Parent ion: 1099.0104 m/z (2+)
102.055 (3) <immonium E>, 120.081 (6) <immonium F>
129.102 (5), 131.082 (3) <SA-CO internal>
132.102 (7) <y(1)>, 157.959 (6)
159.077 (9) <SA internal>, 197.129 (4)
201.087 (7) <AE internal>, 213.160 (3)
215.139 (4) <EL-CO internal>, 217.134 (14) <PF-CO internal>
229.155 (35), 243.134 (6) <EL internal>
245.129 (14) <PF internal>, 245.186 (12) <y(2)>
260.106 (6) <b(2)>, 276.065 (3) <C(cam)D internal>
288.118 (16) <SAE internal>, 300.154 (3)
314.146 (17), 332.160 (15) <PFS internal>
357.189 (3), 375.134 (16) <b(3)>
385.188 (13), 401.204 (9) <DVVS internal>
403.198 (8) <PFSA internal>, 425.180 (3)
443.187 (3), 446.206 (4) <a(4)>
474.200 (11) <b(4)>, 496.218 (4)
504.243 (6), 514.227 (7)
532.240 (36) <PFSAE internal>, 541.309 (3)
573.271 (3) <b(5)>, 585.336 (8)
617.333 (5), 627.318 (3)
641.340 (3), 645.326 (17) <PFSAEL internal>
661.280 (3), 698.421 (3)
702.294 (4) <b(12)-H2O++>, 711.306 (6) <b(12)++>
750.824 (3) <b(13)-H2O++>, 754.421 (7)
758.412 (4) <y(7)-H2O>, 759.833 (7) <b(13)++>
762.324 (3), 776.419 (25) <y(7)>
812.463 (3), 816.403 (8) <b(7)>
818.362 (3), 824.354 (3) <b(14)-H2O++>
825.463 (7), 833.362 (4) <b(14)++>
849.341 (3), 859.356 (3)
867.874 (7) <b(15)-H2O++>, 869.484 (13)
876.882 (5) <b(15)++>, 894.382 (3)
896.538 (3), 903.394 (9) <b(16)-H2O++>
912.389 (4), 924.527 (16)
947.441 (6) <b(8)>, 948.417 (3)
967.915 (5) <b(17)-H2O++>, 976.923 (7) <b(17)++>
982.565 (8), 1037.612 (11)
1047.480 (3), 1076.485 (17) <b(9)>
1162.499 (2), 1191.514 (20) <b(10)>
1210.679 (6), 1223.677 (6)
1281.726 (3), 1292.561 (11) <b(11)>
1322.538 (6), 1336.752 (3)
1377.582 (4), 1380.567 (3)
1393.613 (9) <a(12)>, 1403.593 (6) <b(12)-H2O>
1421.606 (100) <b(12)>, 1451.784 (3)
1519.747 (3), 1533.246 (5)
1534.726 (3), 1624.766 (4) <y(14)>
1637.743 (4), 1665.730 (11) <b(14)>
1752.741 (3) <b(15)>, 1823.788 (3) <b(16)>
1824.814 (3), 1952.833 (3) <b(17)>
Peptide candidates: {"VC(cam)DVVSRMEDTEPFSAELL": 0.99}
Mods: carbamidomethylation on C2
Molecular formula: C93H149N23O34S2
Theoretical neutral mass: 2196.0079 Da
Mass error: -0.7 ppm
Share of listed intensity explained: 65%
Backbone bonds with an ion: 16 of 18
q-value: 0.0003
Source protein: Guanine nucleotide-binding protein G(o) subunit alpha (GNAO1, P09471)
Precursor neutral mass: 2196.006 Da

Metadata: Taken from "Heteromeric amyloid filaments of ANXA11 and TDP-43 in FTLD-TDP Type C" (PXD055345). The material is from Homo sapiens. The sample: material: prefrontal cortex, sarkosyl-insoluble filament extract; clinical group: FTLD-TDP type C; extract: sarkosyl-insoluble, chymotrypsin digest; fraction: 3. The protein sample was treated with chymotrypsin for digestion. Peptides were fragmented with HCD and the spectra were recorded on Q Exactive Plus.